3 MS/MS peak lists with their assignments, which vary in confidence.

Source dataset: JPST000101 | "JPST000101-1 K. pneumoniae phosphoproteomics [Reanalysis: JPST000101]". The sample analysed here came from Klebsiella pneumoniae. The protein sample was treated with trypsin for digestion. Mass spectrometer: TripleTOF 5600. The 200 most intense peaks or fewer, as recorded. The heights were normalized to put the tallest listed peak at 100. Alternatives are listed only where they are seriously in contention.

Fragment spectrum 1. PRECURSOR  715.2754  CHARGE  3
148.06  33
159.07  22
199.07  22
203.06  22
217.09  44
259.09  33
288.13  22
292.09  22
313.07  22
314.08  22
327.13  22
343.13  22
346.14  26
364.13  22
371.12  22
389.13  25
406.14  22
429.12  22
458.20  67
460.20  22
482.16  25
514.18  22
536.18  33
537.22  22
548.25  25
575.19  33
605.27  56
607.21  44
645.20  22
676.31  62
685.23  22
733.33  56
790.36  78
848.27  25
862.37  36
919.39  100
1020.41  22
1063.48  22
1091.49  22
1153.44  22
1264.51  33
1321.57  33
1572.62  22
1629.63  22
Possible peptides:
1. [Carbamidomethyl]-REDFANETADDSEAGDSEE - fair, 70%
Neutral mass: 2142.804 Da
Peaks accounted for: y2-H2O (259.09) | y3 (364.13) | b3 (458.20) | b7^2 (460.20) | y5 (536.18) | b4 (605.27) | y6 (607.21) | b5 (676.31) | b6 (790.36) | b7 (919.39) | a9 (1063.48) | b9 (1091.49)

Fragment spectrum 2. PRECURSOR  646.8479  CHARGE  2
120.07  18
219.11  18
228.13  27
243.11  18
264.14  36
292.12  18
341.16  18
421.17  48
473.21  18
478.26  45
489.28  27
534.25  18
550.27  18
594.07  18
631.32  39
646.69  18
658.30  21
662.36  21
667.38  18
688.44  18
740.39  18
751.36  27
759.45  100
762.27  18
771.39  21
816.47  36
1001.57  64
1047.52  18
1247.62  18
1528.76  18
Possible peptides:
1. [Carbamidomethyl]-SFELPALPYAK - speculative, 30%
Neutral mass: 1291.681 Da
Peaks accounted for: a2 (264.14) | b2 (292.12) | b3 (421.17) | y4 (478.26) | b4 (534.25) | y7 (759.45) | y9 (1001.57)

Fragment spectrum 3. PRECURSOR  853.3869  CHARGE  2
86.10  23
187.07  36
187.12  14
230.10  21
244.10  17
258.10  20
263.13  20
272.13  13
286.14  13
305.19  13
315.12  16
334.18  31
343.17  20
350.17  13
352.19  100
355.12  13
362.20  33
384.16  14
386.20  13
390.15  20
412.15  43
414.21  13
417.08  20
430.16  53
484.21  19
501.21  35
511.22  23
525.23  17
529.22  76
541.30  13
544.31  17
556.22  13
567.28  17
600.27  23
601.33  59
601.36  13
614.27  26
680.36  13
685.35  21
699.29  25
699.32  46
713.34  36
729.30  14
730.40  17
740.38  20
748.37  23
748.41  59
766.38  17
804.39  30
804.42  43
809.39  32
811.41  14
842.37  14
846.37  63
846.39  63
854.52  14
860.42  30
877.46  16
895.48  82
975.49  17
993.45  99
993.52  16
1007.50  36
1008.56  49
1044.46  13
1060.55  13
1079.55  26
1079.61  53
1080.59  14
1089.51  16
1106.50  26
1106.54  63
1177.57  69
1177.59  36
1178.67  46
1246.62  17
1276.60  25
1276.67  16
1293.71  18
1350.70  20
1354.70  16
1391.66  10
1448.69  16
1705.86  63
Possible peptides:
1. GEAGDVALFFGLS[Phospho]GTGK - good, 90%
Neutral mass: 1704.759 Da
Order not shown by the fragments: G1-E2, G11-L12, G14-K17
Peaks accounted for: imm L/I (86.10) | b2 (187.07) | AGD internal (244.10) | b3 (258.10) | DVA internal (286.14) | y4 (362.20) | b5-H2O (412.15) | b5 (430.16) | b6-H2O (511.22) | b6 (529.22) | y6-H3PO4 (544.31) | b7 (600.27) | y7-H3PO4 (601.33) | a8 (685.35) | y7 (699.32) | b8 (713.34) | y8-H3PO4 (748.41) | parent-H3PO4^2 (804.39) | y8 (846.37) | b9 (860.42) | y9-H3PO4 (895.48) | y9 (993.45) | b10 (1007.50) | y10-H3PO4 (1008.56) | y11-H3PO4 (1079.61) | y10-NH3 (1089.51) | y10 (1106.54) | y11 (1177.57) | b12 (1177.59) | y12-H3PO4 (1178.67) | b13-H3PO4 (1246.62) | y13-H3PO4 (1293.71) | y14-H3PO4 (1350.70) | y13 (1391.66) | y14 (1448.69)